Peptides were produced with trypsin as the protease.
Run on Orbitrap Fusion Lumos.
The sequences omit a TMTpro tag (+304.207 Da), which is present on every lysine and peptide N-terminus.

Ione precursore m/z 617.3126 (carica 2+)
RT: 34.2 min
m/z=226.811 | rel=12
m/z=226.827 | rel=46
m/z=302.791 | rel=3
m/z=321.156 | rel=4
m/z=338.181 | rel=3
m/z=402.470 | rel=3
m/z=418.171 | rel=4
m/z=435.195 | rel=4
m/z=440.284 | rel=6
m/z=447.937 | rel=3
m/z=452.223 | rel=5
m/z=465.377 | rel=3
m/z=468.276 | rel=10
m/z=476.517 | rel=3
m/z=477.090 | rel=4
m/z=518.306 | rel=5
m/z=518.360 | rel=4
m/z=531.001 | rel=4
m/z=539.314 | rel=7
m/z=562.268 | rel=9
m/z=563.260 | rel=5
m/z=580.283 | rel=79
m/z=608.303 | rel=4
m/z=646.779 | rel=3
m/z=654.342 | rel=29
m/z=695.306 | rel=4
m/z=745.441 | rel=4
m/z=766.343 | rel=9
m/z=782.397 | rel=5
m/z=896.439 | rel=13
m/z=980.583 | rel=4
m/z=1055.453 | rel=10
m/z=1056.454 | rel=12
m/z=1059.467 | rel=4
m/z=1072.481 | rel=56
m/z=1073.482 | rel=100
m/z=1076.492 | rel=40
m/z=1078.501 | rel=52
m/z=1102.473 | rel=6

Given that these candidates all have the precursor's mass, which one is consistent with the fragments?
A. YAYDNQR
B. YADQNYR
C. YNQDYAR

Option B, YADQNYR.

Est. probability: 0.99
Fragment annotation:
580.283 y4
654.342 b3
896.439 b5
468.276 b1
766.343 y6
562.268 y4-H2O
539.314 b2
440.284 a1
563.260 y4-NH3
452.223 y3
782.397 b4
435.195 y3-NH3
695.306 y5
321.156 y2-NH3
608.303 precursor-H2O++
338.181 y2